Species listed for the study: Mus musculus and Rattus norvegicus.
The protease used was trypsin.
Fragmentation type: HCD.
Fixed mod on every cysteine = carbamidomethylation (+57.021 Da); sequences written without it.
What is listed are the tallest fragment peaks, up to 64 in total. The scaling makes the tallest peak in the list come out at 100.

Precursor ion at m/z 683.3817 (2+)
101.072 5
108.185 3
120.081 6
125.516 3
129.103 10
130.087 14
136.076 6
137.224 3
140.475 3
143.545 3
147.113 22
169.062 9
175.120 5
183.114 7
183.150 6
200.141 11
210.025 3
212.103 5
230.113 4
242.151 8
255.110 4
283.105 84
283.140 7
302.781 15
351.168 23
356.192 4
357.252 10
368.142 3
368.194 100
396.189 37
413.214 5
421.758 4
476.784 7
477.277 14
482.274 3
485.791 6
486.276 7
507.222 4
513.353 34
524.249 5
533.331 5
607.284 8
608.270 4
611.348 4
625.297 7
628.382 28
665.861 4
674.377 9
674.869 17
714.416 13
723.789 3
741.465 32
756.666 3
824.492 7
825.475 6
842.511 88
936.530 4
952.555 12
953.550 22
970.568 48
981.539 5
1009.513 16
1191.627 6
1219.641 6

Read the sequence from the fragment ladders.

Precursor at m/z 683.3817 and 2+, hence neutral mass 1364.749 Da.

y ladder (C-terminus first), start = water + proton (19.018):
y1 147.113: +128.095 = K
y3 357.252: +210.139 = a mass that would fit L/I + P
y4 513.353: +156.101 = R
y5 628.382: +115.029 = D
y6 741.465: +113.083 = L/I
y7 842.511: +101.046 = T
y8 970.568: +128.057 = Q
Difference between MH+ and the last y ion: 395.19 = residues not identified by this step

The b-ion series, read from the N-terminus, with a start of 1.007 (one proton):
b(n) 169.062: +168.055 = residues not identified by this step
b(n) 283.105: +114.043 = N
b(n) 396.189: +113.084 = L/I
b(n) 524.249: +128.060 = Q
b(n) 625.297: +101.048 = T
b(n) 1009.513: +384.216 = residues not identified by this step
b(n) 1219.641: +210.128 = a mass that would fit L/I + P
Taking water and the last b ion from MH+ leaves 128.10 = K

The steps fix [168.055]NLQTLDR[210.128]K, where a mass stands for residues that they leave open. L is written for L/I.

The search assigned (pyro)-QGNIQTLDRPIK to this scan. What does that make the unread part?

Gap 168.055 -> (pyro)-QG (168.053)
Gap 210.128 -> PI (210.137)
Peptide mass: 1364.741 Da (calculated).

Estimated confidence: 99%
Identified fragments: 101.072 (imm Q) | 129.103 (y_1-H2O) | 130.087 (y_1-NH3) | 147.113 (y_1) | 169.062 (b_2) | 212.103 (internal QT-H2O) | 230.113 (internal QT) | 242.151 (internal IQ) | 255.110 (a_3) | 283.105 (b_3) | 356.192 (internal NIQ) | 357.252 (y_3) | 368.194 (a_4) | 396.189 (b_4) | 413.214 (internal GNIQ) | 421.758 (y_7^2) | 476.784 (y_8-H2O^2) | 477.277 (y_8-NH3^2) | 482.274 (internal LDRP) | 485.791 (y_8^2) | 507.222 (b_5-NH3) | 513.353 (y_4) | 524.249 (b_5) | 533.331 (y_9-H2O^2) | 607.284 (b_6-H2O) | 608.270 (b_6-NH3) | 611.348 (y_5-NH3) | 625.297 (b_6) | 628.382 (y_5) | 674.377 (p-H2O^2) | 674.869 (p-NH3^2) | 741.465 (y_6) | 842.511 (y_7) | 952.555 (y_8-H2O) | 953.550 (y_8-NH3) | 970.568 (y_8) | 1009.513 (b_9) | 1219.641 (b_11)